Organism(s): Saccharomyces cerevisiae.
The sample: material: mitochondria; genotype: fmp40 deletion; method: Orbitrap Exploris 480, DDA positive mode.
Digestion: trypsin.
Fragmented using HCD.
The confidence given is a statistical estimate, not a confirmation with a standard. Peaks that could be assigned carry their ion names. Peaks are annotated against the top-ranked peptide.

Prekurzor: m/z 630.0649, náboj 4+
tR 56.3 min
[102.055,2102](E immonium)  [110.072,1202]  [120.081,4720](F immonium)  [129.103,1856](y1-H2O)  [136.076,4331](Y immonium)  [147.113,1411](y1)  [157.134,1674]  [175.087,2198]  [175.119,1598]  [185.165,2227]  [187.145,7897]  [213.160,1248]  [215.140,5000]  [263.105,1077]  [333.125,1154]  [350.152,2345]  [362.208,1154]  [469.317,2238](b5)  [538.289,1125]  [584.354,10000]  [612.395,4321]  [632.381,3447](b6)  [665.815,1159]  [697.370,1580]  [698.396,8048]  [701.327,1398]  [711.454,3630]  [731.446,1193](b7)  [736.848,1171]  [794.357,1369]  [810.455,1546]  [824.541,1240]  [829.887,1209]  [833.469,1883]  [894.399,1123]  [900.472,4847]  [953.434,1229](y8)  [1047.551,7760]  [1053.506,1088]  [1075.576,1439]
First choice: KGALVYVEADAANYVFERDDGSK
Assignment confidence: weak, 60%
Alternatives: none in contention